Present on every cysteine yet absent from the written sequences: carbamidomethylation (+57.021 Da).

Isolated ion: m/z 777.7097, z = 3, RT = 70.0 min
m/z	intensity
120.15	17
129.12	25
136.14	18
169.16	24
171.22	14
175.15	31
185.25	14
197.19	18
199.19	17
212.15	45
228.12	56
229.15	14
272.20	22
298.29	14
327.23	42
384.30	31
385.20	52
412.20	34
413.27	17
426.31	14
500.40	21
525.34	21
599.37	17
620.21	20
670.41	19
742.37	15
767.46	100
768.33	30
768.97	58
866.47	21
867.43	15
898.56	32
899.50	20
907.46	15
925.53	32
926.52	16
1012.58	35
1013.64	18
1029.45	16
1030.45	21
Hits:
- VQVVMSDMAPNM[Oxidation]SGTPAVDIPR [0.45]
- VQVVMSDM[Oxidation]APNMSGTPAVDIPR [0.35]
- VQVVM[Oxidation]SDMAPNMSGTPAVDIPR [0.20]
The peaks do not settle the modification site.
Observed mass: 2330.107 Da
Peaks accounted for (first sequence): y1 at 175.15, b2 at 228.12, y2 at 272.20, b3 at 327.23, y7²⁺ at 384.30, y3 at 385.20, b4 at 426.31, y4 at 500.40, y5 at 599.37, y6 at 670.41, b7-NH3 at 742.37, y7 at 767.46, y7 13C at 768.33, b18-H2O²⁺ or y9-H2O at 907.46, y9 at 925.53, y9 13C at 926.52, y10 at 1012.58, y10 13C at 1013.64, b20²⁺ or a10 at 1030.45

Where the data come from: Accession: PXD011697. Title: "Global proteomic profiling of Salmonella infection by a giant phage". The sample originates from Salmonella phage SPN3US. Sample details: material: cells; medium: M9CA medium with glucose. Enzymatic digestion was performed using trypsin. The peptides were measured on Orbitrap Fusion Lumos. Fragment masses are of low resolution, good to about 0.5 m/z.